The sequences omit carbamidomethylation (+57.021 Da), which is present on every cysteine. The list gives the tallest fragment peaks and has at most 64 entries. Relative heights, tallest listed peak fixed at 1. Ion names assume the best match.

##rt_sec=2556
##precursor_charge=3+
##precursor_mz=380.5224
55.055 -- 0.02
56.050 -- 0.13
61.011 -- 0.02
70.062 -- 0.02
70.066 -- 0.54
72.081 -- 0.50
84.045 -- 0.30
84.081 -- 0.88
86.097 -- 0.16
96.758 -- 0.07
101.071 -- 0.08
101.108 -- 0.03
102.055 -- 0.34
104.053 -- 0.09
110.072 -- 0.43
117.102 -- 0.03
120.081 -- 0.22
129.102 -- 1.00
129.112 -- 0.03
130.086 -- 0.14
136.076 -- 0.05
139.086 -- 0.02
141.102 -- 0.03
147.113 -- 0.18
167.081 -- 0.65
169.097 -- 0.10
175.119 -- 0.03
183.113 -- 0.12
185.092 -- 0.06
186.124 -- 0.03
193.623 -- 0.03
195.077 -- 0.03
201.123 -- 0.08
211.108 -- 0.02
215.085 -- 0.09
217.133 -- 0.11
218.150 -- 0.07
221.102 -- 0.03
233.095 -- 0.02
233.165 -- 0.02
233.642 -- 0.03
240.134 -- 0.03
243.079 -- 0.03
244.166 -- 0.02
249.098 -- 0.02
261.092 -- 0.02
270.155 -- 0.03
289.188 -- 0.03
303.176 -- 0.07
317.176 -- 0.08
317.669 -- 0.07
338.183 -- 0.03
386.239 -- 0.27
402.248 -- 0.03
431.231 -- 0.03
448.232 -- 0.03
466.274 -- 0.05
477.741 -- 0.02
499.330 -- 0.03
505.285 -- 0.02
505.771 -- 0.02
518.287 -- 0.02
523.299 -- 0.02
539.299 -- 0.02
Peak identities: 70.066 is imm P, 72.081 is imm V, 84.045 is imm E-H2O, 84.081 is imm K-NH3, 101.071 is imm Q, 101.108 is imm K, 102.055 is a1, 104.053 is imm M, 110.072 is imm H, 129.102 is y1-H2O, 130.086 is y1-NH3, 147.113 is y1, 193.623 is y4^2, 201.123 is y2-NH3, 218.150 is y2, 233.095 is a2, 240.134 is internal PAA, 243.079 is b2-H2O, 261.092 is b2, 289.188 is y3, 317.669 is y6-NH3^2, 386.239 is y4, 431.231 is y8-H2O^2, 523.299 is y5
Ranking: {"EMEVQHPAAK": 0.99}
Modified residues: none; Theoretical neutral mass: 1138.5441 Da; Mass error: +1.1 ppm; Matched intensity: 66%; Protein match: T-complex protein 1 subunit theta (TRIADDRAFT_25783, B3RYD2); Measured neutral mass: 1138.545 Da; Residues the ladder does not order: E1-M2, E3-Q5

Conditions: Derived from Trichoplax sp. H2. Conditions of this sample: material: whole animals. Protein digestion was performed with trypsin. Acquisition: HCD on Q Exactive.